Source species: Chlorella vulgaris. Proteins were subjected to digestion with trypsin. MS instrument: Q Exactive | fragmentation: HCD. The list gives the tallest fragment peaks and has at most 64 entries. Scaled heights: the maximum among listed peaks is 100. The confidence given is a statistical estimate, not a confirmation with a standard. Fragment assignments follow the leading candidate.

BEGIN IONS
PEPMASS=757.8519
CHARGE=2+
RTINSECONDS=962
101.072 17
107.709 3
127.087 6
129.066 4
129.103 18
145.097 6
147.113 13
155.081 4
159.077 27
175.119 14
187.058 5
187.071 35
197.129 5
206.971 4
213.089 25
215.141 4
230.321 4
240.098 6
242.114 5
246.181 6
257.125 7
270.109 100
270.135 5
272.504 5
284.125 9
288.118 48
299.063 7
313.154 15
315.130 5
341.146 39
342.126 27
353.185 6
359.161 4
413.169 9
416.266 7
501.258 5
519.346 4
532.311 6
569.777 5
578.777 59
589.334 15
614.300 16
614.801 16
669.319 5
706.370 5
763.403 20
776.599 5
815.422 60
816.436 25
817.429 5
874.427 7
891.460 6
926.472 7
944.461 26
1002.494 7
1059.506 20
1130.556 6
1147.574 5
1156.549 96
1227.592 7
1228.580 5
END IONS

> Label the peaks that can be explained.
ion	m/z
y1+	147.113
y4+	532.311
y5+	589.334
y7+	815.422
y8+	944.461
y9+	1059.506
y10+	1156.549
y10++	578.777
y11+	1227.592
y11++	614.300
b2+	187.071
b3+	288.118
b4+	359.161
y1-H2O+	129.103
y8-H2O+	926.472
y10-H2O++	569.777
b3-H2O+	270.109
b4-H2O+	341.146
a2+	159.077
internal PD	213.089
internal APD	284.125
internal GEQ	315.130
internal APDE	413.169
internal PEGEQK	669.319
imm(Q)	101.072
y11++ isotope	614.801

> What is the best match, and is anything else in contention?
DATAPDEPEGEQKK
How sure: firm

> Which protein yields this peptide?
Uncharacterized protein (D9Q98_004452, A0A9D4TQ07), residues 106 to 119.